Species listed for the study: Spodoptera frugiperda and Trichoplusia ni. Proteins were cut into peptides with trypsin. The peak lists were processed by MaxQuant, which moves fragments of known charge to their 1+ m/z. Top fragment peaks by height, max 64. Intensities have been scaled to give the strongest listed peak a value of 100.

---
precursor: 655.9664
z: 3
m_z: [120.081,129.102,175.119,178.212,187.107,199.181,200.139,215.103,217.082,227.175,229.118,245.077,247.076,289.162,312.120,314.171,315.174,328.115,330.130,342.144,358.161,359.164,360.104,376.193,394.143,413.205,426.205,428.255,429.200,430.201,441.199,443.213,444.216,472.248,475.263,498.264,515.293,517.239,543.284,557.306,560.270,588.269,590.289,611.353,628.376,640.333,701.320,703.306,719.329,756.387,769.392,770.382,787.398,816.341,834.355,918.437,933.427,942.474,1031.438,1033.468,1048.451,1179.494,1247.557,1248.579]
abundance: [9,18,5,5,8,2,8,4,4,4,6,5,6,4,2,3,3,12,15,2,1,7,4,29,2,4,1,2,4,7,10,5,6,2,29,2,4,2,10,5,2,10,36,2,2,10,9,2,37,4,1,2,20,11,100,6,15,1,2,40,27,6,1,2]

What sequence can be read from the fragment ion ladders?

A neutral mass of 1964.877 Da follows from the precursor at m/z 655.9664 with charge 3+.

y series, C-terminal residue first, counted from water plus a proton (19.018):
y1 175.119: +156.101 = R
y2 289.162: +114.043 = N
y3 376.193: +87.031 = S
y4 475.263: +99.070 = V
y5 590.289: +115.026 = D
y6 719.329: +129.040 = E
y7 834.355: +115.026 = D
y8 933.427: +99.072 = V
y9 1048.451: +115.024 = D
y10 1179.494: +131.043 = M
Whole peptide (MH+) minus the last y ion: 786.39 = a gap of unknown composition

b ions read from the N-terminal end; the starting point is a proton (1.007):
b2 200.139: +199.132 = a gap that fits A + K (order open)
b? 640.333: +440.194 = a gap of unknown composition
b? 787.398: +147.065 = F
b? 918.437: +131.039 = M
b? 1033.468: +115.031 = D
b? 1247.557: +214.089 = a gap that fits D + V (order open)

Together the steps give <199.132><440.194>FMDVDEDVSNR, with each open stretch written as its mass.

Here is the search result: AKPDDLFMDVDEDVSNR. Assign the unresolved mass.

AK accounts for the 199.132 gap (calc. 199.132).
PDDL accounts for the 440.194 gap (calc. 440.191).
Whole peptide: calculated 1964.879 Da, measured 1964.877.

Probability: 98%
Interpreted peaks: 175.119 y1 +R, 289.162 y2 +N, 376.193 y3 +S, 475.263 y4 +V, 590.289 y5 +D, 719.329 y6 +E, 834.355 y7 +D, 933.427 y8 +V, 1048.451 y9 +D, 1179.494 y10 +M, 200.139 b2 +AK, 640.333 b6, 787.398 b7 +F, 918.437 b8 +M, 1033.468 b9 +D, 517.239 b9++, 1247.557 b11 +VD, 359.164 y3-NH3, 701.320 y6-H2O, 816.341 y7-H2O, 769.392 b7-H2O, 187.107 int VS, 215.103 int DV, 217.082 int DE-CO, 229.118 int DL, 245.077 int DE, 247.076 int MD, 328.115 int PDD, 330.130 int DVD, 360.104 int DED, 394.143 int FMD, 441.199 int PDDL, 588.269 int PDDLF, 120.081 immonium F